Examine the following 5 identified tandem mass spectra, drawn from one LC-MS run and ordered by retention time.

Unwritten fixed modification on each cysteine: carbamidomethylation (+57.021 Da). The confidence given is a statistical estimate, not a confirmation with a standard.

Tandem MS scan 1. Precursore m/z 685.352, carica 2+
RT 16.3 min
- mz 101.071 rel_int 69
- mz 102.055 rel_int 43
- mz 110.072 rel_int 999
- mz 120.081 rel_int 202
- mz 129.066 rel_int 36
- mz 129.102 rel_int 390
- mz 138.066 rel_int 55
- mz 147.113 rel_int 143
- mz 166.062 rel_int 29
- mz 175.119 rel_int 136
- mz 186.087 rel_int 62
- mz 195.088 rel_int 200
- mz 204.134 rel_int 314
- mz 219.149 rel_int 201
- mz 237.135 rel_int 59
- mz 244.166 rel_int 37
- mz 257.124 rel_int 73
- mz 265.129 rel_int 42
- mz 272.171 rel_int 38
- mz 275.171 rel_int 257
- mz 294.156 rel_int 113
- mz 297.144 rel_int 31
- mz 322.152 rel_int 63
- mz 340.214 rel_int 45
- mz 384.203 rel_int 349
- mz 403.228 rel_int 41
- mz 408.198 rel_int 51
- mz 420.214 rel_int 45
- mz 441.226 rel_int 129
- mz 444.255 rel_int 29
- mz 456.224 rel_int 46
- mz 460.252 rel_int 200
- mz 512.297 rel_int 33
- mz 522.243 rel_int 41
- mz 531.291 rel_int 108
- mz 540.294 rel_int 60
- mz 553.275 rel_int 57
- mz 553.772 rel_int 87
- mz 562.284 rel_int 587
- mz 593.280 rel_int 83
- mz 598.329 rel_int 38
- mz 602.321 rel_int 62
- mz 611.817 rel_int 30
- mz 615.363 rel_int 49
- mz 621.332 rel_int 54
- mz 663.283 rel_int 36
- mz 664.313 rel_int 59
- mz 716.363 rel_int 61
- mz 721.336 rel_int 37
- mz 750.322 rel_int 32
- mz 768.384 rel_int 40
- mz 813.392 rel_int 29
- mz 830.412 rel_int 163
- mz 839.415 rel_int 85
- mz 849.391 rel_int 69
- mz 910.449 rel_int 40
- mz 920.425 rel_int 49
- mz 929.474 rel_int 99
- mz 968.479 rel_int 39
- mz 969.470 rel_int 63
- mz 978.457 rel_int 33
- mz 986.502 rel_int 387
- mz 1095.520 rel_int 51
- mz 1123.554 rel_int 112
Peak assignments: [(147.113, "y1 +K"), (204.134, "y2 +G"), (275.171, "y3 +A"), (403.228, "y4 +Q"), (460.252, "y5 +G"), (531.291, "y6 +A"), (602.321, "y7 +A"), (716.363, "y8 +N"), (830.412, "y9 +N"), (929.474, "y10 +V"), (986.502, "y11 +G"), (1123.554, "y12 +H"), (562.284, "y12++"), (611.817, "y13++ +V"), (384.203, "b3 +FVH"), (441.226, "b4 +G"), (540.294, "b5 +V"), (768.384, "b7 +NN"), (839.415, "b8 +A"), (420.214, "b8++"), (910.449, "b9 +A"), (1095.520, "b11 +GQ"), (129.102, "y1-H2O"), (813.392, "y9-NH3"), (969.470, "y11-NH3"), (553.772, "y12-NH3++"), (219.149, "a2"), (512.297, "a5"), (129.066, "internal-AG"), (186.087, "internal-NA"), (195.088, "internal-HG"), (237.135, "internal-VH"), (257.124, "internal-NAA"), (294.156, "internal-VHG"), (408.198, "internal-HGVN"), (101.071, "imm Q"), (110.072, "imm H"), (120.081, "imm F")]
Top hit: FVHGVNNAAGQAGK (confidence 99%)
Bond coverage: 13 of 13
Stretches of unproven order: none

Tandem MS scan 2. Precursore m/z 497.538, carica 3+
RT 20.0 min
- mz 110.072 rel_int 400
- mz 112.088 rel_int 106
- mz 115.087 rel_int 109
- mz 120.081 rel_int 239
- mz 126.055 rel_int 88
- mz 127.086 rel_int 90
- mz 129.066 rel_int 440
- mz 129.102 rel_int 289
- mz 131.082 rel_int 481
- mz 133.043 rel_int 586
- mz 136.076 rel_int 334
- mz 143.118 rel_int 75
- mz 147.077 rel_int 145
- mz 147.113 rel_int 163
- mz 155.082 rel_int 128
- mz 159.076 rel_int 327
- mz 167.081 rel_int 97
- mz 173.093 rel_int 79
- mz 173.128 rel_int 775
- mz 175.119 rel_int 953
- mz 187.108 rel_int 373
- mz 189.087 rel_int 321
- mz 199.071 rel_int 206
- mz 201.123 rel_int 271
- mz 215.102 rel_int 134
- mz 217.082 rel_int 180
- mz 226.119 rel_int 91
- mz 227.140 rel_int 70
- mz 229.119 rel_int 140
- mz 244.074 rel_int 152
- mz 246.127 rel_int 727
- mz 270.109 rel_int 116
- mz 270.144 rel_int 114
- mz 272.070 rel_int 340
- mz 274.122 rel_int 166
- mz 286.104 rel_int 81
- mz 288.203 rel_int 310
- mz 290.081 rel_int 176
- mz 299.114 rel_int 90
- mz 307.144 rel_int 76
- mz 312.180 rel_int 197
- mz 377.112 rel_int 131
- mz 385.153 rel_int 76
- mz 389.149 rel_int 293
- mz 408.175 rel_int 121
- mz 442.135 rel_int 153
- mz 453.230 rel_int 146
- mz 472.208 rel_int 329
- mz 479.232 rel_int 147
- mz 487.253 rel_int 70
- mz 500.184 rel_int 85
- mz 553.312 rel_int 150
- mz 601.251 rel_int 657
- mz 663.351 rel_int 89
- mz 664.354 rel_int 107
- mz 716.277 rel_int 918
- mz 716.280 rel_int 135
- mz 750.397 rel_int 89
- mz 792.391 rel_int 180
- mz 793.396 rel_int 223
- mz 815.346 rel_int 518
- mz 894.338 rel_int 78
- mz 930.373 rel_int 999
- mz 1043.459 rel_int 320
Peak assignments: [(175.119, "y1 +R"), (312.180, "y2 +H"), (472.208, "y3 +C"), (601.251, "y4 +E"), (716.277, "y5 +D"), (815.346, "y6 +V"), (408.175, "y6++"), (930.373, "y7 +D"), (1043.459, "y8 +L"), (159.076, "b2 +AS"), (270.109, "b3-H2O"), (131.082, "a2"), (377.112, "internal-SEC"), (389.149, "internal-CLD"), (110.072, "imm H"), (112.088, "imm R-NH3"), (133.043, "imm C(cam)")]
Top hit: ASECLDVDECHR (confidence 99%)
Bond coverage: 9 of 11
Organism: Canis lupus
Stretches of unproven order: A1-S2, E3-C4

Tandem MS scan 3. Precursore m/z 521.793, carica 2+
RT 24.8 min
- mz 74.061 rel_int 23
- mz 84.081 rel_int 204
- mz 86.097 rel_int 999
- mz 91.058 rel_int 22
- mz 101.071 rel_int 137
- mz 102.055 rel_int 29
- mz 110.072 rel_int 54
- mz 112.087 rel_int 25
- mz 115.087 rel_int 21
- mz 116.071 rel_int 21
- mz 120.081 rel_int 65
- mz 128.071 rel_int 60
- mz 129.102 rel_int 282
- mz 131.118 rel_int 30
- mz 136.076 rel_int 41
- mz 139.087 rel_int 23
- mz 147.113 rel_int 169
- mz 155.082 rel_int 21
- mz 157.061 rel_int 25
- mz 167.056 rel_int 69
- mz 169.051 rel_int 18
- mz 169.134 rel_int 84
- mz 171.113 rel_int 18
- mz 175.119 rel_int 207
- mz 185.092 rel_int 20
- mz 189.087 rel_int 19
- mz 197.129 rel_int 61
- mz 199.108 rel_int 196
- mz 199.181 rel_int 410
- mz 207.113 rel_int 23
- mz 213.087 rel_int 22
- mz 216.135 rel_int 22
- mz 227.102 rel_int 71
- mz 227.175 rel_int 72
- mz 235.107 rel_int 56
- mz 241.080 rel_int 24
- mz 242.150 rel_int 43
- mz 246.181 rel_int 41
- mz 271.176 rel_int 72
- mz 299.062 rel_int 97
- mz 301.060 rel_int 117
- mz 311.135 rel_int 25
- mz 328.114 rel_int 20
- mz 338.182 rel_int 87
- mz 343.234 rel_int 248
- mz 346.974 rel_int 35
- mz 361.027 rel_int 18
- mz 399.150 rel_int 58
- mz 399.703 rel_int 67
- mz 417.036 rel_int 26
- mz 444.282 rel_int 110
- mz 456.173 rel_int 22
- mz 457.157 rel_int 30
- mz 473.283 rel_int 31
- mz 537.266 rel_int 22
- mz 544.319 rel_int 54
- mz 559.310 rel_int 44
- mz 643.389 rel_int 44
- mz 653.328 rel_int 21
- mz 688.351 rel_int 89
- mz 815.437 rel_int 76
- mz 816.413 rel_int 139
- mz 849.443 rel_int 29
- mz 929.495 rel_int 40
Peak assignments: [(147.113, "y1 +K"), (246.181, "y2 +V"), (343.234, "y3 +P"), (444.282, "y4 +T"), (559.310, "y5 +D"), (688.351, "y6 +E"), (816.413, "y7 +Q"), (929.495, "y8 +L"), (227.175, "b2 +LL"), (129.102, "y1-H2O"), (399.703, "y7-H2O++"), (199.181, "a2"), (169.134, "internal-PV-CO"), (171.113, "internal-TP-CO"), (197.129, "internal-PV"), (199.108, "internal-TP"), (242.150, "internal-LQ"), (74.061, "imm T"), (84.081, "imm K-NH3"), (86.097, "imm L/I"), (101.071, "imm Q"), (102.055, "imm E")]
Top hit: LLQEDTPVK (confidence 99%)
Bond coverage: 8 of 8
Organism: Canis lupus
Stretches of unproven order: none

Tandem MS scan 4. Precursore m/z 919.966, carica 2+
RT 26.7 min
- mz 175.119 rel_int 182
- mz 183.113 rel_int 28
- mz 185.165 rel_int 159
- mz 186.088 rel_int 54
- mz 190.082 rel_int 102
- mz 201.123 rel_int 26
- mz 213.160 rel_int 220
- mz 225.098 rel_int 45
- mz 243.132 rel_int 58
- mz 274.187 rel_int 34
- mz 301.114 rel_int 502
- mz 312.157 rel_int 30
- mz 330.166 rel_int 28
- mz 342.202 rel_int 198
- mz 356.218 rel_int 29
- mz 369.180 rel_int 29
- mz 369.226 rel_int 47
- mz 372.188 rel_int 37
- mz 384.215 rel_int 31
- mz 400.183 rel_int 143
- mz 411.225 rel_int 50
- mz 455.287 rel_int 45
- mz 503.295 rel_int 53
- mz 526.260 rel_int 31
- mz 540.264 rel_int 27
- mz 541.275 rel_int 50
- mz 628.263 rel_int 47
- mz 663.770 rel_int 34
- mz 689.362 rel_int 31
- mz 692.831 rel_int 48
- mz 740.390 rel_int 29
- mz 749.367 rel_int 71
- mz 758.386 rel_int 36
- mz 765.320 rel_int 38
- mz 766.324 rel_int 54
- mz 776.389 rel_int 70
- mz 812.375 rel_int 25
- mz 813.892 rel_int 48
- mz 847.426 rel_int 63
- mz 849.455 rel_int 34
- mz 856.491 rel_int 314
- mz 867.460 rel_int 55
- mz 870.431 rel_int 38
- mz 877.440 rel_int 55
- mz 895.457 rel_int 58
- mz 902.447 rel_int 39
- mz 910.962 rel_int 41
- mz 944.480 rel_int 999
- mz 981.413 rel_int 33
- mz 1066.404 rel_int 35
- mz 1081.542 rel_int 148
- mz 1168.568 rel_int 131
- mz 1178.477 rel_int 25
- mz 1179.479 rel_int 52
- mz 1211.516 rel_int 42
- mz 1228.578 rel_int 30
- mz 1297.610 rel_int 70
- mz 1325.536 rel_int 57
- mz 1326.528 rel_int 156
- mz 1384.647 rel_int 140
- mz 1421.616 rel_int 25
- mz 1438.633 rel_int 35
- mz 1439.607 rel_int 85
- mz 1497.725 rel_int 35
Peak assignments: [(175.119, "y1 +R"), (274.187, "y2 +V"), (503.295, "y4 +QT"), (689.362, "y6 +GE"), (776.389, "y7 +S"), (847.426, "y8 +A"), (944.480, "y9 +P"), (1081.542, "y10 +H"), (541.275, "y10++"), (1168.568, "y11 +S"), (1297.610, "y12 +E"), (1384.647, "y13 +S"), (692.831, "y13++"), (1497.725, "y14 +L"), (749.367, "y14++"), (813.892, "y15++ +E"), (870.431, "y16++ +L"), (213.160, "b2 +VL"), (342.202, "b3 +E"), (455.287, "b4 +L"), (758.386, "b7 +SES"), (895.457, "b8 +H"), (740.390, "b7-H2O"), (877.440, "b8-H2O"), (185.165, "a2"), (867.460, "a8"), (910.962, "precursor-H2O++"), (183.113, "internal-LS-H2O"), (201.123, "internal-LS"), (225.098, "internal-SH"), (243.132, "internal-LE"), (312.157, "internal-ELS-H2O"), (330.166, "internal-ELS"), (356.218, "internal-LEL")]
Top hit: VLELSESHPASGEQTVR (confidence 99%)
Bond coverage: 14 of 16
Stretches of unproven order: G12-E13, Q14-T15

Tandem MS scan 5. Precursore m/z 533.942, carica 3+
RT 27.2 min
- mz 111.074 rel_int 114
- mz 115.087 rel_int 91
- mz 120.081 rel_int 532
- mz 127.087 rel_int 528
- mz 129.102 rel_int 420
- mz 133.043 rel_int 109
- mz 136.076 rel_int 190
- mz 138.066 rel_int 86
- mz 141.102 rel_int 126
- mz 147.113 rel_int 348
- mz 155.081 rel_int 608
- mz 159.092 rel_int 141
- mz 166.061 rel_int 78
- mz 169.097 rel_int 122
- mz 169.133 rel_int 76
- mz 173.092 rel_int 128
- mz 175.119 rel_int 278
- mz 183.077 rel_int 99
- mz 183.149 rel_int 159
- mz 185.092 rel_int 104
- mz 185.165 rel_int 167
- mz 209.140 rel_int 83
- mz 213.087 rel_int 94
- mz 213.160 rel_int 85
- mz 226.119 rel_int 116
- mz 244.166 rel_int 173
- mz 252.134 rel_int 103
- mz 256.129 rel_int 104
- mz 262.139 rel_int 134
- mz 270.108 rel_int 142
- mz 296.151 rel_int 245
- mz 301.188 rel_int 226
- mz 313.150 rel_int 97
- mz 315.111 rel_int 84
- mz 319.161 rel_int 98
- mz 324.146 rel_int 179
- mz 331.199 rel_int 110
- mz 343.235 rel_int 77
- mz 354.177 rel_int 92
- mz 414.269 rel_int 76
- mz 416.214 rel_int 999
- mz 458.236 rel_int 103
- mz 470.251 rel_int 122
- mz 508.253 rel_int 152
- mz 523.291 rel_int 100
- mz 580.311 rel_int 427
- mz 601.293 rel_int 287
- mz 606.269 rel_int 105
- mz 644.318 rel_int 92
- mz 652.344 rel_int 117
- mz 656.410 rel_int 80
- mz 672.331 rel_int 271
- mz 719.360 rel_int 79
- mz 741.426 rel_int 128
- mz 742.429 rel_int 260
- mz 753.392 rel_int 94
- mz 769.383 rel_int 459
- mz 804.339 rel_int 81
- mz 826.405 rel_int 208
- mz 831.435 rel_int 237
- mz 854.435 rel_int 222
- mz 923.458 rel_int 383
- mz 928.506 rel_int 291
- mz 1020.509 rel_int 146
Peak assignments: [(147.113, "y1 +K"), (262.139, "y2 +D"), (319.161, "y3 +G"), (416.214, "y4 +P"), (601.293, "y6 +GQ"), (672.331, "y7 +A"), (769.383, "y8 +P"), (826.405, "y9 +G"), (923.458, "y10 +P"), (1020.509, "y11 +P"), (155.081, "b2 +GP"), (256.129, "b3 +T"), (313.150, "b4 +G"), (523.291, "b6 +PI"), (580.311, "b7 +G"), (831.435, "b10 +PPG"), (129.102, "y1-H2O"), (127.087, "a2"), (141.102, "internal-PA-CO"), (169.097, "internal-PA"), (226.119, "internal-QP"), (252.134, "internal-GPP"), (270.108, "internal-PGD"), (354.177, "internal-PAGQ"), (508.253, "internal-PGPAGQ")]
Top hit: GPTGPIGPPGPAGQPGDK (confidence 99%)
Bond coverage: 14 of 17
Organism: Canis lupus
Stretches of unproven order: G1-P2, P5-I6, G13-Q14

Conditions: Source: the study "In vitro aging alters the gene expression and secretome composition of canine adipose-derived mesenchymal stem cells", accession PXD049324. The sample was sourced from Canis lupus familiaris. The sample: strain: adipose-derived mesenchymal stem cells; material: secretome (conditioned culture medium); health: healthy donor; medium: serum-free DMEM low glucose, 48 h; extract: TCA/deoxycholate protein precipitation, trypsin digest. The proteins had been digested by trypsin. The data come from Q Exactive Plus.